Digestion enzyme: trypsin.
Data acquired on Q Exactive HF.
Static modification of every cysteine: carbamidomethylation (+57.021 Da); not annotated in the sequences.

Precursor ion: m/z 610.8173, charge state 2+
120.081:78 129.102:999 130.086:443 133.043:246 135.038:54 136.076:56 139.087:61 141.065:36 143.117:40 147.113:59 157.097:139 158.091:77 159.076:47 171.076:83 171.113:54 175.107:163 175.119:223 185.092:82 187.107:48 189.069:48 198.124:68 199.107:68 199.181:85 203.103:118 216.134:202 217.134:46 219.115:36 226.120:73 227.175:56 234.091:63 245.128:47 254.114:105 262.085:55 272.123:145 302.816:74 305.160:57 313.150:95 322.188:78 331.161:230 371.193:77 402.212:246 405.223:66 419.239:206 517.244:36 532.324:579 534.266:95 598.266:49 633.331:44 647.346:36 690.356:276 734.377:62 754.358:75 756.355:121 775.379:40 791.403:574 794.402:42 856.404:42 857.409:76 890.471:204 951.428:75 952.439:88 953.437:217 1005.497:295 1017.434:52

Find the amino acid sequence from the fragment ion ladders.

Neutral mass 1219.620 Da (precursor m/z 610.8173, 2+).

y ions read from the C-terminal end; the starting point is water plus a proton (19.018):
y1 175.119: +156.101 = R
y2 322.188: +147.069 = F
y3 419.239: +97.051 = P
y4 532.324: +113.085 = L/I
y5 647.346: +115.022 = D
y6 734.377: +87.031 = S
y7 791.403: +57.026 = G
y8 890.471: +99.068 = V
y9 1005.497: +115.026 = D
Intact peptide (MH+) less the final y ion: 215.13 = perhaps K + S (order unknown)

For the b series, read from the N-terminus and start from a proton (1.007):
b2 216.134: +215.127 = perhaps K + S (order unknown)
b3 331.161: +115.027 = D

Sequence with mass gaps: [gap 215.127]DVGSDLPFR. I and L are not distinguished.

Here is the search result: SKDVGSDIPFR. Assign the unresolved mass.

- SK: calculated 215.127, observed 215.127
Its calculated mass is 1219.620 Da, and the precursor gives 1219.620.

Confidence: confident, 99%
Peaks accounted for:
120.081: immonium F
129.102: internal VG-CO
157.097: internal VG
158.091: y1-NH3+
175.119: y1+
198.124: b2-H2O+
199.107: b2-NH3+
216.134: b2+
217.134: internal PF-CO
245.128: internal PF
272.123: internal DVG
305.160: y2-NH3+
313.150: b3-H2O+
322.188: y2+
331.161: b3+
402.212: y3-NH3+
419.239: y3+
532.324: y4+
647.346: y5+
734.377: y6+
791.403: y7+
890.471: y8+
1005.497: y9+